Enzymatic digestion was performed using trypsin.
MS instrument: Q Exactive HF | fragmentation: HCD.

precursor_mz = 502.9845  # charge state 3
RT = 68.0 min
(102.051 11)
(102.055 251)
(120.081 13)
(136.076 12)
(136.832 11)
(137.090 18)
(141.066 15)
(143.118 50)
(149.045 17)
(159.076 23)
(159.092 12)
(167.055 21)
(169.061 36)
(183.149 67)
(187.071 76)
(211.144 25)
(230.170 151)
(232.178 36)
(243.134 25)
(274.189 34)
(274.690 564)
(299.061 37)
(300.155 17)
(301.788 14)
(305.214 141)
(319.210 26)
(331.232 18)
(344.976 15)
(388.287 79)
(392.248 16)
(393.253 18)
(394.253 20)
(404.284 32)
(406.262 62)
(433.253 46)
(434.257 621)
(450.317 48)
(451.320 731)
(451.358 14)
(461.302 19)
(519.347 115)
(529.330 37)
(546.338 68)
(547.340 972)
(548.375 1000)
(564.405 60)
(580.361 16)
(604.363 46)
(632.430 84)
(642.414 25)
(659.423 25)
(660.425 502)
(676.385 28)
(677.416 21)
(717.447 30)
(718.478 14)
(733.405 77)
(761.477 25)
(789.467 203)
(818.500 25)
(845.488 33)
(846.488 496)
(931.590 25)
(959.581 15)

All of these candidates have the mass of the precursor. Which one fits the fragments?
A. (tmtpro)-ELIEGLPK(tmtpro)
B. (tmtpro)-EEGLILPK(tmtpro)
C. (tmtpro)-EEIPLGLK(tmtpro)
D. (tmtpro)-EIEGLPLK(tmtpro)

Candidate A. Matched fragment ions of the b and y series: 11 for A, 8 for B, 4 for C and 8 for D.

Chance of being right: 0.99
Labelled peaks:
| m/z | ion |
|---|---|
| 102.055 | imm(E) |
| 159.076 | internal EG-CO |
| 169.061 | internal EG-H2O |
| 183.149 | internal LP-CO |
| 187.071 | internal EG |
| 211.144 | internal LP |
| 243.134 | internal IE |
| 274.690 | y2++ |
| 300.155 | internal IEG |
| 305.214 | cleaved tag |
| 331.232 | y3++ |
| 406.262 | a1+ |
| 434.257 | b1+ |
| 451.320 | y1+ |
| 519.347 | a2+ |
| 529.330 | b2-H2O+ |
| 547.340 | b2+ |
| 548.375 | y2+ |
| 632.430 | a3+ |
| 642.414 | b3-H2O+ |
| 660.425 | b3+ |
| 718.478 | y4+ |
| 761.477 | a4+ |
| 789.467 | b4+ |
| 818.500 | a5+ |
| 846.488 | b5+ |
| 959.581 | b6+ |